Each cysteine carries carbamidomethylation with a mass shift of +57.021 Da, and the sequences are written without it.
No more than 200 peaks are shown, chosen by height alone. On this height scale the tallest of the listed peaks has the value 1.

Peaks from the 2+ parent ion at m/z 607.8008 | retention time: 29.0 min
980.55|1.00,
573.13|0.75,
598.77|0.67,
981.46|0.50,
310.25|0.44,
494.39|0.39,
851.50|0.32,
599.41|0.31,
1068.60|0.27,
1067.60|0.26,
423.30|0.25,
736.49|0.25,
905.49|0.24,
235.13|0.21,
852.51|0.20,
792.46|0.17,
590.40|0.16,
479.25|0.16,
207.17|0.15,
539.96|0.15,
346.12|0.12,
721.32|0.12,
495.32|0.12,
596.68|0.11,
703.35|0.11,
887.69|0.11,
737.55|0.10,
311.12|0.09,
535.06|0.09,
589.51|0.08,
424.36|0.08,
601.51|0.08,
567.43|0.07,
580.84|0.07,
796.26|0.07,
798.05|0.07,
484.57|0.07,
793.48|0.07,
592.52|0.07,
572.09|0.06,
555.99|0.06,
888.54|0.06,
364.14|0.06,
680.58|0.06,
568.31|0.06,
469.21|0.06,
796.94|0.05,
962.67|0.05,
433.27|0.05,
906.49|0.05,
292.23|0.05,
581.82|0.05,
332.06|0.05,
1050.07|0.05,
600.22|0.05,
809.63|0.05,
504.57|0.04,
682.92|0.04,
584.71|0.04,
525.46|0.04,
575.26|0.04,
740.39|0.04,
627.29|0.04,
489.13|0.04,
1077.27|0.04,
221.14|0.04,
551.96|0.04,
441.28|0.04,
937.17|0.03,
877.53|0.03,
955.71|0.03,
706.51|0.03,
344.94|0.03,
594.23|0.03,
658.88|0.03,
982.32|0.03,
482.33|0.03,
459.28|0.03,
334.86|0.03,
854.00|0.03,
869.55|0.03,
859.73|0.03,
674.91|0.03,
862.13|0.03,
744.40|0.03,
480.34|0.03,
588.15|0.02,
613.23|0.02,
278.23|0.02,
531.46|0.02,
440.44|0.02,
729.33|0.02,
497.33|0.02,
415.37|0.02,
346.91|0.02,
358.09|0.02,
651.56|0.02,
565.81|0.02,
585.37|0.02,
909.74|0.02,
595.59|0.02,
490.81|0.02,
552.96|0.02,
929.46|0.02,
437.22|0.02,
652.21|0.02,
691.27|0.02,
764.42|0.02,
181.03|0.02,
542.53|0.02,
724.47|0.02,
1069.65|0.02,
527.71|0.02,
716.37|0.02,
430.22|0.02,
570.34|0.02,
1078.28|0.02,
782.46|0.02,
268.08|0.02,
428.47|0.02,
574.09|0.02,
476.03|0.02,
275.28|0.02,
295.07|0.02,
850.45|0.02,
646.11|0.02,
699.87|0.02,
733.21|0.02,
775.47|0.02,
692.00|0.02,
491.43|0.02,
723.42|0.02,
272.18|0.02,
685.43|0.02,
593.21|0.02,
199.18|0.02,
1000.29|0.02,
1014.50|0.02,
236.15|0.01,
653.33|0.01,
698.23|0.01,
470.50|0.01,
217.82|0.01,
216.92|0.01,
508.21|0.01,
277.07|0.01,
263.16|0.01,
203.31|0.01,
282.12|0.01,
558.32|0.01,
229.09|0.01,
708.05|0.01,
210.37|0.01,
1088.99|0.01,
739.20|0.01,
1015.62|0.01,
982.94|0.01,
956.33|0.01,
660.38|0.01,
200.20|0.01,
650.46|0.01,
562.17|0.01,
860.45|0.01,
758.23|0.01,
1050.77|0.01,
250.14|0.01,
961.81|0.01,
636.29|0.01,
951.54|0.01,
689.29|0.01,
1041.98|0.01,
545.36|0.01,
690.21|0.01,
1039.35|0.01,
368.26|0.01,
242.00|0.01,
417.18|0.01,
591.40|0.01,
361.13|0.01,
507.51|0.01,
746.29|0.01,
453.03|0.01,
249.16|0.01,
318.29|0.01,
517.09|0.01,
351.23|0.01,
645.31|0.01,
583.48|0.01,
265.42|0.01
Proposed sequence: FSEDELAIYK
Confidence: 0.99
Mods: none
Mass error: +0.3 ppm
Intensity explained: 54%
Bond coverage: 8 of 9
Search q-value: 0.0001
Precursor neutral mass: 1213.587 Da
Order taken from the database: E5-L6
Peak labels: {"207.17": "a2", "235.13": "b2", "292.23": "y2-H2O", "310.25": "y2", "346.12": "b3-H2O", "364.14": "b3", "423.30": "y3", "424.36": "y3 iso1", "479.25": "b4", "480.34": "b4 iso1", "494.39": "y4", "495.32": "y4 iso1", "590.40": "y5-NH3 or b5-H2O", "598.77": "parent-H2O 2+", "703.35": "b6-H2O", "721.32": "b6", "736.49": "y6", "737.55": "y6 iso1", "792.46": "b7", "793.48": "b7 iso1", "851.50": "y7", "852.51": "y7 iso1", "905.49": "b8", "906.49": "b8 iso1", "980.55": "y8", "981.46": "y8 iso1", "1067.60": "y9", "1068.60": "b9", "1069.65": "b9 iso1"}

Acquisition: The sample was sourced from Eubacterium limosum. Sample conditions: strain: ATCC 8486; genome: CP019962.1; material: cells; treatment: gamma-butyrobetaine as growth substrate; dose: 50 mM; medium: defined anaerobic low salt medium. The peptides come from proteins digested with trypsin. MS/MS acquired on Orbitrap Fusion. The fragment scans are low resolution (about ±0.5 m/z).